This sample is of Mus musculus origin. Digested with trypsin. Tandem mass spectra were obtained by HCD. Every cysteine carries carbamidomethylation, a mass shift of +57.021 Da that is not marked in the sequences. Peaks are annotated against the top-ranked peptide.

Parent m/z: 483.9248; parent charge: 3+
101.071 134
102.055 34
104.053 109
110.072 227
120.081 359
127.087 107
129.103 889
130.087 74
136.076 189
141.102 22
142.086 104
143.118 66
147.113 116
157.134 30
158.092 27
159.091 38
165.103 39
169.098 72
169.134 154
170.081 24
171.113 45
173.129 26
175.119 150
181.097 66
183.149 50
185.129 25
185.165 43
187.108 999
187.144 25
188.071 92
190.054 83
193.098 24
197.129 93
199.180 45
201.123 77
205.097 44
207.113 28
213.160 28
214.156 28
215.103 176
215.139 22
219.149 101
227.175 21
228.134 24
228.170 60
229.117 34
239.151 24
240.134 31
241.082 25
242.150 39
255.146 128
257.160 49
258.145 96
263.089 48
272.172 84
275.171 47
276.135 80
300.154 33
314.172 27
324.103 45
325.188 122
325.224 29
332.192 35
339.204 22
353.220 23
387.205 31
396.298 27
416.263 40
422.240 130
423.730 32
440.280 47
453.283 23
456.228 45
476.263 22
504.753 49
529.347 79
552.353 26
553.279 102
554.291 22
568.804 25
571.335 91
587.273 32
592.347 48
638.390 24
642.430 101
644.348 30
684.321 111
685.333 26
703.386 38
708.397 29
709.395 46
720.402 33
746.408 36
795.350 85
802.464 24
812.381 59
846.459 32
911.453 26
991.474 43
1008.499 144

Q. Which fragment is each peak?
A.
y1+	147.113
y2+	275.171
y3+	422.240
y4+	553.279
y5+	684.321
y6+	812.381
y7+	911.453
y7++	456.228
y8+	1008.499
y8++	504.753
y9++	568.804
b2+	215.103
b3+	314.172
b6+	638.390
y1-H2O+	129.103
y1-NH3+	130.087
y2-H2O+	257.160
y2-NH3+	258.145
y6-NH3+	795.350
y8-NH3+	991.474
a2+	187.108
int(PVQ)	325.188
int(VKP)	325.224
int(KPVQ)	453.283
int(PVQMM)	587.273
imm(Q)	101.071
imm(M)	104.053
imm(F)	120.081

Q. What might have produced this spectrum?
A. DVVKPVQMMFQK
Certainty: secure, 99%
Also possible: none in contention

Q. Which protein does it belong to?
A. NK13 (Serpinb6b, O08804), residues 194 to 205.